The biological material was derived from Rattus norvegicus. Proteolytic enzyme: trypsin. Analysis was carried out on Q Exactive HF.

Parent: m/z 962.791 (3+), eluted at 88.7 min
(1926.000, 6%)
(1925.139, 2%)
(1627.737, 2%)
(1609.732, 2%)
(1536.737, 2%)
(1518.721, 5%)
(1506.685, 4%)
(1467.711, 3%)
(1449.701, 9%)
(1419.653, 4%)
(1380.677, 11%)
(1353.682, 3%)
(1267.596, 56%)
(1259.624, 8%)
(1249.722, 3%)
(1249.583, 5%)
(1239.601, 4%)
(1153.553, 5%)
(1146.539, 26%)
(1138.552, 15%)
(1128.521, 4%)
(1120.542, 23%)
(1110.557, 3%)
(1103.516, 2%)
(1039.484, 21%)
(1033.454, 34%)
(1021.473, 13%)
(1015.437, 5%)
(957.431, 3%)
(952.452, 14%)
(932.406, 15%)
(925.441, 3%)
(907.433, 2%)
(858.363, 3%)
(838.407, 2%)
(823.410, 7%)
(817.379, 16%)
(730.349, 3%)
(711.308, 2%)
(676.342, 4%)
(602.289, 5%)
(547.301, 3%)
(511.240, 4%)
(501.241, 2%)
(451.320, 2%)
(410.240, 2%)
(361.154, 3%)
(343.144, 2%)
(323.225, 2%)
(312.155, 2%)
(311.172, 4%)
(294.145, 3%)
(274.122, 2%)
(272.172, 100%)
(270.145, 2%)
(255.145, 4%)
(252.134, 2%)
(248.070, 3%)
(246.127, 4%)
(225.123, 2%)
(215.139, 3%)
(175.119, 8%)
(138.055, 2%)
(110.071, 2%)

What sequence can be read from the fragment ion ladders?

The precursor ion at m/z 962.791 carries charge 3+, so its neutral mass is 2885.351 Da.

The y ladder begins at 19.018 (water plus a proton) and is read from the C-terminus:
y1 175.119: +156.101 = R
y2 272.172: +97.053 = P
y4 501.241: +229.069 = possibly D + N
y5 602.289: +101.048 = T
y6 730.349: +128.060 = Q
y7 817.379: +87.030 = S
y8 932.406: +115.027 = D
y9 1033.454: +101.048 = T
y10 1146.539: +113.085 = L/I
y11 1259.624: +113.085 = L/I
y12 1419.653: +160.029 = C(+57.02)
y13 1506.685: +87.032 = S
Remainder from the last y ion to MH+: 1379.67 = a gap (residues unknown)

Stepping through the b ions from the N-terminus, beginning from a proton (1.007):
b(n) 311.172: +310.165 = a gap (residues unknown)
b(n) 410.240: +99.068 = V
b(n) 547.301: +137.061 = H
b(n) 676.342: +129.041 = E
b(n) 823.410: +147.068 = F
b(n) 952.452: +129.042 = E
b(n) 1039.484: +87.032 = S
b(n) 1138.552: +99.068 = V
b(n) 1267.596: +129.044 = E
b(n) 1380.677: +113.081 = L/I
b(n) 1467.711: +87.034 = S
b(n) 1627.737: +160.026 = C(+57.02)

Together the steps give [gap 310.165]VHEFESVELSC[Carbamidomethyl]LLTDSQT[gap 229.069]PR, with each open stretch written as its mass. Mass does not tell L from I, so L stands for either.

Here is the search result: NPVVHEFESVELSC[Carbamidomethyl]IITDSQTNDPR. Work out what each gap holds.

NPV accounts for the 310.165 gap (calc. 310.164).
ND accounts for the 229.069 gap (calc. 229.070).
The whole peptide comes to 2885.350 Da, against 2885.351 measured.

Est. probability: 0.99
Ion assignments:
m/z 175.119: y1
m/z 272.172: y2
m/z 501.241: y4
m/z 602.289: y5
m/z 730.349: y6
m/z 817.379: y7
m/z 932.406: y8
m/z 1033.454: y9
m/z 1146.539: y10
m/z 1259.624: y11
m/z 1419.653: y12
m/z 1506.685: y13
m/z 311.172: b3
m/z 410.240: b4
m/z 547.301: b5
m/z 676.342: b6
m/z 823.410: b7
m/z 952.452: b8
m/z 1039.484: b9
m/z 1138.552: b10
m/z 1267.596: b11
m/z 1380.677: b12
m/z 1467.711: b13
m/z 1627.737: b14
m/z 255.145: y2-NH3
m/z 1015.437: y9-H2O
m/z 1128.521: y10-H2O
m/z 294.145: b3-NH3
m/z 1021.473: b9-H2O
m/z 511.240: b9-H2O^2
m/z 1120.542: b10-H2O
m/z 1249.583: b11-H2O
m/z 1449.701: b13-H2O
m/z 1609.732: b14-H2O
m/z 1110.557: a10
m/z 1239.601: a11
m/z 215.139: internal IT
m/z 246.127: internal C[Carbamidomethyl]I-CO
m/z 248.070: internal SC[Carbamidomethyl]
m/z 274.122: internal C[Carbamidomethyl]I
m/z 343.144: internal LSC[Carbamidomethyl]-H2O
m/z 361.154: internal LSC[Carbamidomethyl]
m/z 110.071: imm. H